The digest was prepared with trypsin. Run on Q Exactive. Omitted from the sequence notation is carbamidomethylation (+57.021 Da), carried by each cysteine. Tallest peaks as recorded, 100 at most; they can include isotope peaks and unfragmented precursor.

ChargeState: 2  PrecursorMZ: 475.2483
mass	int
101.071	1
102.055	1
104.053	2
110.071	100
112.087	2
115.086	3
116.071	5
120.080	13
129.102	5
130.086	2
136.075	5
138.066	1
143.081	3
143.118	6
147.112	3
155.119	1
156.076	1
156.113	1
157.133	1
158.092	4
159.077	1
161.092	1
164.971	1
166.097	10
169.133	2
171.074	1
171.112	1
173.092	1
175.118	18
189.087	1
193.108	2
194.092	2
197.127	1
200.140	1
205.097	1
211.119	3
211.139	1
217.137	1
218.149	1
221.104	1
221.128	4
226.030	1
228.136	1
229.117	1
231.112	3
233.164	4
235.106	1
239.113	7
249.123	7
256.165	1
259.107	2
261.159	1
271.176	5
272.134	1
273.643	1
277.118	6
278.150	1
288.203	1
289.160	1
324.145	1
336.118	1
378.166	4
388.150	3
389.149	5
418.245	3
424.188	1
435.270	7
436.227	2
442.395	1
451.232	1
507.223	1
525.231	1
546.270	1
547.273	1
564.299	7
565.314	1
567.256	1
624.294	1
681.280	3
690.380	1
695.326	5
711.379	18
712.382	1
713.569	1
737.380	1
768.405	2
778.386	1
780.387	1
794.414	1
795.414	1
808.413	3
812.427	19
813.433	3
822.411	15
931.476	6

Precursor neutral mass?
Subtract 1.00728 from the m/z and multiply the result by 2: 948.482 Da.

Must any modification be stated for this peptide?
No.

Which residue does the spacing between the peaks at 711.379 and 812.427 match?
The distance between the peaks is 101.048, which fits the residue mass of threonine (T), 101.048.

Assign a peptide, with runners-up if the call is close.
HTFEFLR
Assignment confidence: 95%

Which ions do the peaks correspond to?
y1 = 175.118, y2 = 288.203, y3 = 435.270, y5 = 711.379, y6 = 812.427, b2 = 239.113, y1-NH3 = 158.092, y2-NH3 = 271.176, y3-NH3 = 418.245, y6-H2O = 794.414, b2-H2O = 221.104, a2 = 211.119, internal TF-CO = 221.128, internal TF-H2O = 231.112, internal FL-CO = 233.164, internal TF = 249.123, internal FE-H2O = 259.107, internal FL = 261.159, internal FE = 277.118, internal TFE = 378.166, internal FEF = 424.188, internal TFEF = 525.231, imm(E) = 102.055, imm(H) = 110.071, imm(R-NH3) = 112.087, imm(F) = 120.080, y5 iso1 = 712.382, y6-H2O iso1 = 795.414, y6 iso1 = 813.433